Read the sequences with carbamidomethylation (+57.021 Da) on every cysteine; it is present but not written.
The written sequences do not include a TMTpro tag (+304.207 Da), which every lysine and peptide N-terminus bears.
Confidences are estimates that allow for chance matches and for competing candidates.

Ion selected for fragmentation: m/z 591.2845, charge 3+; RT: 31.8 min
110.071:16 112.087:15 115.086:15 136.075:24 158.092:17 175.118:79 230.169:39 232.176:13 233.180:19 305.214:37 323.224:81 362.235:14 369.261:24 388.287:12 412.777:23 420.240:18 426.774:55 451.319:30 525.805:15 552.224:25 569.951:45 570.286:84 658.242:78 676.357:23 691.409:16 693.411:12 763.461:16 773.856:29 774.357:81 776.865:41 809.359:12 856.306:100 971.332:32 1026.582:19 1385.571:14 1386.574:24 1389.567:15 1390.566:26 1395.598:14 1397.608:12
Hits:
1) KN(+0.98)M(+15.99)DCYCR (0.99)
Modified residues: deamidation on N2 and oxidation on M3; Formula: C60[13C]14H120N16[15N]4O23S3; Intensity explained: 47%; Backbone bonds with an ion: 4 of 7; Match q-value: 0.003; Source protein: Neutrophil defensin 3 (DEFA3, P59666); Organism: Homo sapiens
Peak identities: 112.087 (imm. R-NH3); 136.075 (imm. Y); 158.092 (y1-NH3); 175.118 (y1); 305.214 (intact tag); 369.261 (b1^2); 426.774 (b2^2); 569.951 (prec-CH4SO^3); 570.286 (prec-CH4SO^3 M+1); 658.242 (y4); 856.306 (y6-CH4SO); 971.332 (y7-CH4SO)

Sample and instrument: Source species: Homo sapiens. Cleaved with trypsin. Acquisition details: instrument Orbitrap Exploris 480, fragmentation HCD.